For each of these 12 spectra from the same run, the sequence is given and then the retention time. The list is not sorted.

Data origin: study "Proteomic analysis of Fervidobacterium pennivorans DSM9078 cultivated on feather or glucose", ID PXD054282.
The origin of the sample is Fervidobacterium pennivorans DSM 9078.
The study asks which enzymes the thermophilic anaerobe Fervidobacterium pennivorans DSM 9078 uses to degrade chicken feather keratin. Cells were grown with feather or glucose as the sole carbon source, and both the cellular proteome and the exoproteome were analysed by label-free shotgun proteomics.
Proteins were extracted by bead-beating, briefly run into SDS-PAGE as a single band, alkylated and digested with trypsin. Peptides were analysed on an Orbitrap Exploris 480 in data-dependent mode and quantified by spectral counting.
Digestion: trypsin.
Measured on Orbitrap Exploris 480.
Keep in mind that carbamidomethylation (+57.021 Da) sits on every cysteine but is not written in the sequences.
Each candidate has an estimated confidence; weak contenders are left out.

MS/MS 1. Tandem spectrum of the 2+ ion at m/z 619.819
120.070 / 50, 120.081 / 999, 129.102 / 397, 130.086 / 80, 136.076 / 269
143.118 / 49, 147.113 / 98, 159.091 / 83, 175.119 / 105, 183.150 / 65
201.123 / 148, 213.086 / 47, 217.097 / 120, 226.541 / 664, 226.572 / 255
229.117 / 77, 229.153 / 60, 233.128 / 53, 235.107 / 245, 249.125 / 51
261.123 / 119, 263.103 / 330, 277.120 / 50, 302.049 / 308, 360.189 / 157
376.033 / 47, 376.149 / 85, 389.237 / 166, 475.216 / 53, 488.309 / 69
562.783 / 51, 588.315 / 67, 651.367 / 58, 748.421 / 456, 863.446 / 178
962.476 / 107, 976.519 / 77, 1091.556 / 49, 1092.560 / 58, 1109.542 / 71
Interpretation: FDIDPYVLEK (very strong)
Matched peaks:
- 120.081: immonium F
- 129.102: y1-H2O
- 130.086: y1-NH3
- 136.076: immonium Y
- 147.113: y1
- 201.123: internal DI-CO
- 213.086: internal DP
- 229.117: internal DI
- 233.128: internal PY-CO
- 235.107: a2
- 261.123: internal PY
- 263.103: b2
- 360.189: internal PYV
- 376.149: internal DPY
- 389.237: y3
- 475.216: internal DPYV
- 488.309: y4
- 651.367: y5
- 748.421: y6
- 863.446: y7
- 976.519: y8
- 1091.556: y9
- 1092.560: y9 13C
RT (min): 80.2

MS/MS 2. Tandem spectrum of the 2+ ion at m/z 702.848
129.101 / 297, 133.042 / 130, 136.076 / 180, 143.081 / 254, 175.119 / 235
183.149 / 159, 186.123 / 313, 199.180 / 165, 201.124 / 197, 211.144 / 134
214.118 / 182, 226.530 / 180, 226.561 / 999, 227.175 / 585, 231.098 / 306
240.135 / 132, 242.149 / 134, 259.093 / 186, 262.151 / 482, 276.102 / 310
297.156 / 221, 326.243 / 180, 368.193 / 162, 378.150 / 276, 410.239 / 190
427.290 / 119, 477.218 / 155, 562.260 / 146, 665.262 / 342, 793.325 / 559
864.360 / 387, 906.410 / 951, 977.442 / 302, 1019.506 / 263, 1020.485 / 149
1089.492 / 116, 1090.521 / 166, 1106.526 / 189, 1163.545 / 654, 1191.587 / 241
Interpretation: NVTLICAAGNESR (strong)
Matched peaks:
- 133.042: immonium C(cam)
- 175.119: y1
- 186.123: a2
- 214.118: b2
- 262.151: y2
- 297.156: b3-H2O
- 410.239: b4-H2O
- 427.290: internal VTLI
- 562.260: y5
- 864.360: y8
- 977.442: y9
- 1090.521: y10
- 1191.587: y11
RT (min): 43.9

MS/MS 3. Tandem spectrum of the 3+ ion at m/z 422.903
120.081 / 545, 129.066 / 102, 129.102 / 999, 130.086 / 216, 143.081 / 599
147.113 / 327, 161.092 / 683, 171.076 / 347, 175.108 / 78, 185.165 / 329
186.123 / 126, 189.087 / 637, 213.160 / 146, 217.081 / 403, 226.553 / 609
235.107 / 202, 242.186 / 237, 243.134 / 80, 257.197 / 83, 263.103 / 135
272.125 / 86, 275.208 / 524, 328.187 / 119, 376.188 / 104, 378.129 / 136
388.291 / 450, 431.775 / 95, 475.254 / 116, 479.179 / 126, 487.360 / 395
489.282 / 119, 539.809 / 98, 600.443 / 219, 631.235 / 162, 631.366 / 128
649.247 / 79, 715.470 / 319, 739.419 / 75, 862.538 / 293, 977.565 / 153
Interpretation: STTDFDIVIKK (very strong)
Matched peaks:
- 120.081: immonium F
- 129.102: y1-H2O
- 130.086: y1-NH3
- 147.113: y1
- 161.092: a2
- 171.076: b2-H2O
- 185.165: internal IV-CO
- 189.087: b2
- 213.160: internal IV
- 217.081: internal TD
- 235.107: internal DF-CO
- 242.186: internal IK
- 257.197: y2-H2O
- 263.103: internal DF
- 272.125: b3-H2O
- 275.208: y2
- 328.187: internal DIV
- 376.188: internal FDI
- 378.129: internal DFD
- 388.291: y3
- 431.775: y7(2+)
- 475.254: internal FDIV
- 479.179: internal TDFD
- 487.360: y4
- 489.282: y8(2+)
- 539.809: y9(2+)
- 600.443: y5
- 649.247: b6-H2O
- 715.470: y6
- 862.538: y7
- 977.565: y8
RT (min): 49.4

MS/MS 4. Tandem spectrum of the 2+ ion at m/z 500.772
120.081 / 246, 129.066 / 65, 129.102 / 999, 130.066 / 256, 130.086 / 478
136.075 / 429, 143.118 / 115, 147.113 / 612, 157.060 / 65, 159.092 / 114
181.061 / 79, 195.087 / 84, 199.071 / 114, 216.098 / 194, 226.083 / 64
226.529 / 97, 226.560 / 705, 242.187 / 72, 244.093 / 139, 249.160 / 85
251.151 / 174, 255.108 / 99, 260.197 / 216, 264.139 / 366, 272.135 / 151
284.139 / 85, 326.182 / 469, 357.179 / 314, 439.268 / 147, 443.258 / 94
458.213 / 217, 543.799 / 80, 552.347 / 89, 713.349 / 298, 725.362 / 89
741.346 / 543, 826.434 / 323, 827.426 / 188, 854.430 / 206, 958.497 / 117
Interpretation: DRWPWLK (very strong)
Matched peaks:
- 129.102: y1-H2O
- 130.086: y1-NH3
- 147.113: y1
- 159.092: immonium W
- 242.187: y2-H2O
- 255.108: b2-NH3
- 260.197: y2
- 272.135: b2
- 443.258: y6(2+)
- 458.213: b3
- 713.349: a5
- 741.346: b5
- 826.434: a6
- 854.430: b6
RT (min): 66.6

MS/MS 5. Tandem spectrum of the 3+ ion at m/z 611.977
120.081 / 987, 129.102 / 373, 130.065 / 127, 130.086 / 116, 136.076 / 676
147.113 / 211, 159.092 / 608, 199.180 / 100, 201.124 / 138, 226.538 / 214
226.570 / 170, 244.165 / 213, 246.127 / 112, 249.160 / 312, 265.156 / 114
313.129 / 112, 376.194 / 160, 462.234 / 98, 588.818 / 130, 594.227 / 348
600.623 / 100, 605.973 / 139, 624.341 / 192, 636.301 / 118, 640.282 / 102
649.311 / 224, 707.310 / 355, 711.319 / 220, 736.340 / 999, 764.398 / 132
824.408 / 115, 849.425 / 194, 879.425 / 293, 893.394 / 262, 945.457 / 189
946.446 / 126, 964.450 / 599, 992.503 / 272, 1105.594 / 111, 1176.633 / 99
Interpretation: QSANWAAILDKETCVK (very strong)
Matched peaks:
- 129.102: y1-H2O
- 130.086: y1-NH3
- 147.113: y1
- 159.092: immonium W
- 588.818: y10(2+)
- 605.973: p-H2O(3+)
- 624.341: y11(2+)
- 636.301: y5
- 640.282: b6-H2O
- 711.319: b7-H2O
- 764.398: y6
- 824.408: b8-H2O
- 879.425: y7
- 992.503: y8
- 1105.594: y9
- 1176.633: y10
RT (min): 67.0

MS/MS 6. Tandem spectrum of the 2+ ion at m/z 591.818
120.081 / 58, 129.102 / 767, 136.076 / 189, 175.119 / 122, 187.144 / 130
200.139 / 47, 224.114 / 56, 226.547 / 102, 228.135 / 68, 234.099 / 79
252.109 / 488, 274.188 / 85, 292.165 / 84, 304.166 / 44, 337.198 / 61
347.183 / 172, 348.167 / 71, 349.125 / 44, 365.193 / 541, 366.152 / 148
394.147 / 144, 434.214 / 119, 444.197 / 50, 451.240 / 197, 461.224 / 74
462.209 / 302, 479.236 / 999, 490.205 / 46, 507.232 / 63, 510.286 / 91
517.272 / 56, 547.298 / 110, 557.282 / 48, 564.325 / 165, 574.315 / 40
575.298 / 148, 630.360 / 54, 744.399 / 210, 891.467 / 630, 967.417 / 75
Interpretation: YKFNLNEVR (very strong)
Matched peaks:
- 120.081: immonium F
- 136.076: immonium Y
- 175.119: y1
- 274.188: y2
- 292.165: b2
- 510.286: y8(2+)
- 517.272: y4
- 630.360: y5
- 744.399: y6
- 891.467: y7
RT (min): 44.1

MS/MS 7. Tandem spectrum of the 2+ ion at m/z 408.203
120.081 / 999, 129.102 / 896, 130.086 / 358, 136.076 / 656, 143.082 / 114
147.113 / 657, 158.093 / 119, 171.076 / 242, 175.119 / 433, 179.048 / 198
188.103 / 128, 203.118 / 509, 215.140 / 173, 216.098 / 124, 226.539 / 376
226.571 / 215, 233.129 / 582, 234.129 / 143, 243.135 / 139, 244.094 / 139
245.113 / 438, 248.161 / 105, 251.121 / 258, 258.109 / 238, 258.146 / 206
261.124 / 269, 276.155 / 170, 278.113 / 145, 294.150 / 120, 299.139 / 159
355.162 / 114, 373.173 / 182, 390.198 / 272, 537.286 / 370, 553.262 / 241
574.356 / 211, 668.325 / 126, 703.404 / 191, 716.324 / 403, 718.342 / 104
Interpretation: FMTSTTK (very strong)
Matched peaks:
- 120.081: immonium F
- 129.102: y1-H2O
- 130.086: y1-NH3
- 147.113: y1
- 248.161: y2
- 251.121: a2
- 537.286: y5
- 668.325: y6
RT (min): 18.5

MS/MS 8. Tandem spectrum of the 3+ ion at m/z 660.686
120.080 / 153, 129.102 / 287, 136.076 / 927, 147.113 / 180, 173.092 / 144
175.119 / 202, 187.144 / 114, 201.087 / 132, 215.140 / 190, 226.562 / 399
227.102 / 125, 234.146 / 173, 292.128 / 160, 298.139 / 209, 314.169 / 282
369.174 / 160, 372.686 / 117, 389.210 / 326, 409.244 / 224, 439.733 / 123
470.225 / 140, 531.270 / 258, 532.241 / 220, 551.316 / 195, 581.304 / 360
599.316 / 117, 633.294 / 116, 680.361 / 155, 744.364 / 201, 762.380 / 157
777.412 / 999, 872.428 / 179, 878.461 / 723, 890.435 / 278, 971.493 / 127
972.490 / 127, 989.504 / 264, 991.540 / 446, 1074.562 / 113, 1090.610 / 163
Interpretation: EAGKNVYQVITPEAAYVK (very strong)
Matched peaks:
- 129.102: y1-H2O
- 136.076: immonium Y
- 147.113: y1
- 173.092: a2
- 187.144: internal IT-CO
- 201.087: b2
- 215.140: internal IT
- 227.102: internal PE
- 292.128: internal YQ
- 298.139: internal PEA
- 369.174: b4-NH3
- 372.686: b7-H2O(2+)
- 389.210: y7(2+)
- 409.244: y3
- 439.733: y8(2+)
- 532.241: internal PEAAY
- 551.316: y5
- 581.304: b6-H2O
- 599.316: b6
- 680.361: y6
- 744.364: b7-H2O
- 762.380: b7
- 777.412: y7
- 872.428: b8-H2O
- 878.461: y8
- 890.435: b8
- 971.493: b9-H2O
- 972.490: b9-H2O 13C
- 989.504: b9
- 991.540: y9
- 1090.610: y10
RT (min): 58.7

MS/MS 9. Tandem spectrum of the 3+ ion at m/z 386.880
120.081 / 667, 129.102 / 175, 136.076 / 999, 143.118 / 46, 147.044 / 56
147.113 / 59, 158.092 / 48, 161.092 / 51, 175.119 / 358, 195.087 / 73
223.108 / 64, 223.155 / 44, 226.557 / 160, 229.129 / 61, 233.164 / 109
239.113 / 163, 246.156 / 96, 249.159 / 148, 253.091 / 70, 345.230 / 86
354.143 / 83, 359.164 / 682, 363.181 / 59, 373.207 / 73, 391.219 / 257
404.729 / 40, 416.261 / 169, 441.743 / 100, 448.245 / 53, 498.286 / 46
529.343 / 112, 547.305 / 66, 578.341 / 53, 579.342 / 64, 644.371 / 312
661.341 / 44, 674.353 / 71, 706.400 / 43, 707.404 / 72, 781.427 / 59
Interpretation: YITHDLAVAR (very strong)
Matched peaks:
- 136.076: immonium Y
- 158.092: y1-NH3
- 175.119: y1
- 229.129: y2-NH3
- 239.113: internal TH
- 246.156: y2
- 249.159: a2
- 253.091: internal HD
- 354.143: internal THD
- 363.181: b6-H2O(2+)
- 391.219: y7(2+)
- 416.261: y4
- 441.743: y8(2+)
- 498.286: y9(2+)
- 529.343: y5
- 644.371: y6
- 781.427: y7
RT (min): 30.7

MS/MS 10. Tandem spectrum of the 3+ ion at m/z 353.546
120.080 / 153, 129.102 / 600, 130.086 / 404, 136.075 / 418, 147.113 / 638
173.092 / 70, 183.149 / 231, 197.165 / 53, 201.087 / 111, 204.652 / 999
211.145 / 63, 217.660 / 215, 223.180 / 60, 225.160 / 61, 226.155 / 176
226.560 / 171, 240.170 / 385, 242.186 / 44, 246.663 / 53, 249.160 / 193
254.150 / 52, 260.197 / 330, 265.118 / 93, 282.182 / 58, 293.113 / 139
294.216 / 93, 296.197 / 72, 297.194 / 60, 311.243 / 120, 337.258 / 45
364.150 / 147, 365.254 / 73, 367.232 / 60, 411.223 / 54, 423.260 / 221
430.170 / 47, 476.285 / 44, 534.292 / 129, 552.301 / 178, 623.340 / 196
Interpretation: PKPIAEYIK (very strong)
Matched peaks:
- 129.102: y1-H2O
- 130.086: y1-NH3
- 136.075: immonium Y
- 147.113: y1
- 226.155: b2
- 242.186: y2-H2O
- 260.197: y2
- 282.182: internal PIA
- 364.150: internal AEY
- 411.223: internal PIAE
- 423.260: y3
- 534.292: y4-H2O
- 552.301: y4
- 623.340: y5
RT (min): 31.6

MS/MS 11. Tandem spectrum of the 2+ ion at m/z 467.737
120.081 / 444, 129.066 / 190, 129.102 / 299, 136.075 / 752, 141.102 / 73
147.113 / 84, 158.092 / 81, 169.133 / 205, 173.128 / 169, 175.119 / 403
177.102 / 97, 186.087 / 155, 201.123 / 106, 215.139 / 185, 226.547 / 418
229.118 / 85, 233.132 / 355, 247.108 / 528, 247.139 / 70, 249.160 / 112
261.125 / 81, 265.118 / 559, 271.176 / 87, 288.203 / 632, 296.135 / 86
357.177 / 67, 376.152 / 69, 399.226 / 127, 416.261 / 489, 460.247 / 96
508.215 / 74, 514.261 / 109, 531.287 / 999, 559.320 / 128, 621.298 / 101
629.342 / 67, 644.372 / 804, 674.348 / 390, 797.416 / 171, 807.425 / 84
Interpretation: M(ox)IDVGDLR (very strong)
Matched peaks:
- 158.092: y1-NH3
- 175.119: y1
- 233.132: a2
- 261.125: b2
- 271.176: y2-NH3
- 288.203: y2
- 376.152: b3
- 460.247: y4
- 559.320: y5
- 674.348: y6
RT (min): 46.2

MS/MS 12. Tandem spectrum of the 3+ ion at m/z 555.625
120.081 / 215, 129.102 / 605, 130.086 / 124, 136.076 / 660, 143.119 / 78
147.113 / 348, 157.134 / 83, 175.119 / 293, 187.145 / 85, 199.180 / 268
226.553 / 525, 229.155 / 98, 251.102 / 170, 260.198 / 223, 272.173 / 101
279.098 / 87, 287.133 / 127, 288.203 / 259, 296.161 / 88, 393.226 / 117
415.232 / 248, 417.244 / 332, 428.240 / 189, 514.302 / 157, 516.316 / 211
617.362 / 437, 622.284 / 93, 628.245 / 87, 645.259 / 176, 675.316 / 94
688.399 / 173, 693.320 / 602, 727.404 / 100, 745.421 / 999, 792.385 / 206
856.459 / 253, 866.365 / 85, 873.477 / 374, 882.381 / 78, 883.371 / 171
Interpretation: DYKSGAAVQGATVELR (very strong)
Matched peaks:
- 136.076: immonium Y
- 175.119: y1
- 251.102: a2
- 279.098: b2
- 287.133: internal SGAA
- 288.203: y2
- 417.244: y3
- 428.240: y8-H2O(2+)
- 516.316: y4
- 617.362: y5
- 622.284: b6
- 675.316: b7-H2O
- 688.399: y6
- 693.320: b7
- 727.404: y7-H2O
- 745.421: y7
- 792.385: b8
- 856.459: y8-NH3
- 873.477: y8
RT (min): 42.8